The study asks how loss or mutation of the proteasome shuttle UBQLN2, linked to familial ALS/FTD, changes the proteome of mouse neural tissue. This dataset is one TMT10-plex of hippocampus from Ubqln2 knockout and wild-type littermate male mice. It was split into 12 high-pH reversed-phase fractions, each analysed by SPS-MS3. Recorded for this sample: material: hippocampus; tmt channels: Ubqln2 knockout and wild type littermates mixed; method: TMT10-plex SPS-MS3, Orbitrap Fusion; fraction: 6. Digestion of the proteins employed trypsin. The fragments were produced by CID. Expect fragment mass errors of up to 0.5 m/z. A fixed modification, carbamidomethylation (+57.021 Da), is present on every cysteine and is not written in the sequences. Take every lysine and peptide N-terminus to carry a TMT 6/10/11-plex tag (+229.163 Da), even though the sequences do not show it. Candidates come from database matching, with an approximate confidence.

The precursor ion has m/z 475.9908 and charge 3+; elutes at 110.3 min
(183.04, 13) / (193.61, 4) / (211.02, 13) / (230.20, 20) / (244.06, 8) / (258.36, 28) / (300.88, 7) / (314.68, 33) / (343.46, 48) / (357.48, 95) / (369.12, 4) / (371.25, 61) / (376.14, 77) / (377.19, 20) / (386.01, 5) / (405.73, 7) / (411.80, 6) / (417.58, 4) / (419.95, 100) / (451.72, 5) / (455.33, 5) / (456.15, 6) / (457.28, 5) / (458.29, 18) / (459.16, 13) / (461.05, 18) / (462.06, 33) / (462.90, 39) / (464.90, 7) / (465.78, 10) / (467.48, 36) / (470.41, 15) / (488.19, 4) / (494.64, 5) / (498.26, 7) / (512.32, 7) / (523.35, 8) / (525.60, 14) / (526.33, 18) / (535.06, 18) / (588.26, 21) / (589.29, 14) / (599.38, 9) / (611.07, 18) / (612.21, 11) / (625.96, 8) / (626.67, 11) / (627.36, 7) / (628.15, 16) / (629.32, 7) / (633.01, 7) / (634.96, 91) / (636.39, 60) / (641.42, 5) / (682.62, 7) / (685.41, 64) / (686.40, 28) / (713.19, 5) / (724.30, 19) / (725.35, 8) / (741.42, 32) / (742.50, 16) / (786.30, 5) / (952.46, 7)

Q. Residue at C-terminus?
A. Lysine (K)

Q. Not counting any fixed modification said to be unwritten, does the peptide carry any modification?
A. No reportable modification.

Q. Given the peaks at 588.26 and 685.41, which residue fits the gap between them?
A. Here the gap is 97.15, a match for proline (P) with its residue mass of 97.05.

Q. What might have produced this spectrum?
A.
1) REILPLVK | 98%

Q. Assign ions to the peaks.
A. 376.14 (y1), 588.26 (y3), 685.41 (y4), 343.46 (y4^2), 456.15 (y6^2), 386.01 (b1), 193.61 (b1^2), 258.36 (b2^2), 628.15 (b3), 314.68 (b3^2), 741.42 (b4), 371.25 (b4^2), 419.95 (b5^2), 526.33 (b7^2), 458.29 (y2-NH3), 498.26 (b2-NH3), 467.48 (b6-H2O^2), 377.19 (y1+i), 629.32 (b3+i), 686.40 (y4+i), 742.50 (b4+i)

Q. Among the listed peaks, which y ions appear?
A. y1, y3, y4 and y6.

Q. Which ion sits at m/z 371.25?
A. m/z 371.25 is labelled b4^2, which refers to the first 4 residues (REIL), charge 2+.